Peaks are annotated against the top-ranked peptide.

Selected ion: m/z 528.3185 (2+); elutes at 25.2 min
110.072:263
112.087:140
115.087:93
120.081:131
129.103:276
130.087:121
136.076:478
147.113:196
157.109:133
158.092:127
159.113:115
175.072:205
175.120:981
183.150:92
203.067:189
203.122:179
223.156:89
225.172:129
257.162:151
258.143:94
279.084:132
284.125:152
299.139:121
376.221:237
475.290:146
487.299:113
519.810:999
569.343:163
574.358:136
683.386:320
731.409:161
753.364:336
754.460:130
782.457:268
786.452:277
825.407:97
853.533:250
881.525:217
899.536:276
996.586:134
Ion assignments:
ion	m/z
y1 +R	175.12
y4 +NVV	487.30
y7 +GLE	786.45
y8 +L	899.54
b5	569.34
b6 +N	683.39
b7 +V	782.46
b8 +V	881.53
y1-H2O	157.11
y1-NH3	158.09
y2-NH3	257.16
a7	754.46
a8	853.53
parent-NH3++	519.81
Imm-R-NH3	112.09
Best match: RLGLENVVR (very high, 99%)
Molecular formula: C45H82N16O13
Calculated monoisotopic mass: 1054.6247 Da
Precursor error: -2.2 ppm
Share of listed intensity explained: 51%
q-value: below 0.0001
Neutral mass: 1054.622 Da

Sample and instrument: Cleaved with trypsin. The method of fragmentation was HCD.